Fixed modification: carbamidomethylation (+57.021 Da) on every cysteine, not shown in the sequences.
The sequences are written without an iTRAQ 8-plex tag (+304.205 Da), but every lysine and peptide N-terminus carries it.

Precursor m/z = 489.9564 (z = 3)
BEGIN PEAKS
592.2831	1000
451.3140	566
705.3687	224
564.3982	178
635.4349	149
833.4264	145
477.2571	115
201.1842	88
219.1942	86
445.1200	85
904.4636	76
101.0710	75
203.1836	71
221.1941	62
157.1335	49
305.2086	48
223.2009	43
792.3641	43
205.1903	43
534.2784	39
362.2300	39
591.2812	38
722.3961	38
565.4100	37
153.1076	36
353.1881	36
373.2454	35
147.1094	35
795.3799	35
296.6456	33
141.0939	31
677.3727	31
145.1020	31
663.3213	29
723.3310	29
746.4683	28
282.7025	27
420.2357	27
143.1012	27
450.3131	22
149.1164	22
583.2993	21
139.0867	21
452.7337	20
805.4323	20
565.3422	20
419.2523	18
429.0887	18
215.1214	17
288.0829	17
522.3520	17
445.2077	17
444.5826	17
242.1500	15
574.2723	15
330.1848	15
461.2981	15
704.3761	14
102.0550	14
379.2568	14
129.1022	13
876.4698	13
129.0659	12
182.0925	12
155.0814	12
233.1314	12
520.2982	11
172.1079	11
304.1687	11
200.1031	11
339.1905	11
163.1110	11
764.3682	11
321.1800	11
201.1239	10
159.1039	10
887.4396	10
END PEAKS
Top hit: GDDLQAIK
ID confidence: near certain, 99%
Close rivals: n/a
PTMs: only the fixed ones
Chemical formula: C50[13C]14H110N16[15N]2O20
Theoretical neutral mass: 1466.8554 Da
Fragment assignments:
m/z 101.0710: Q immonium
m/z 172.1079: internal QA-CO
m/z 200.1031: internal QA
m/z 242.1500: internal LQ
m/z 282.7025: y2++
m/z 305.2086: tag ion
m/z 362.2300: b1+
m/z 451.3140: y1+
m/z 477.2571: b2+
m/z 564.3982: y2+
m/z 565.4100: y2+ isotope
m/z 574.2723: b3-H2O+
m/z 592.2831: b3+
m/z 635.4349: y3+
m/z 677.3727: a4+
m/z 705.3687: b4+
m/z 746.4683: y4-NH3+
m/z 805.4323: a5+
m/z 833.4264: b5+
m/z 876.4698: a6+
m/z 887.4396: b6-NH3+
m/z 904.4636: b6+

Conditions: Material from Rattus rattus was analysed. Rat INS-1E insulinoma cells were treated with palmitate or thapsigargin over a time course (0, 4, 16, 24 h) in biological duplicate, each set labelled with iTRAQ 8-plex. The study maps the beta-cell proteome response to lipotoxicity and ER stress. The sample: material: INS-1E insulinoma cells; strain: INS-1E. Cleaved with trypsin. Instrument = LTQ Orbitrap Velos; fragmentation = HCD.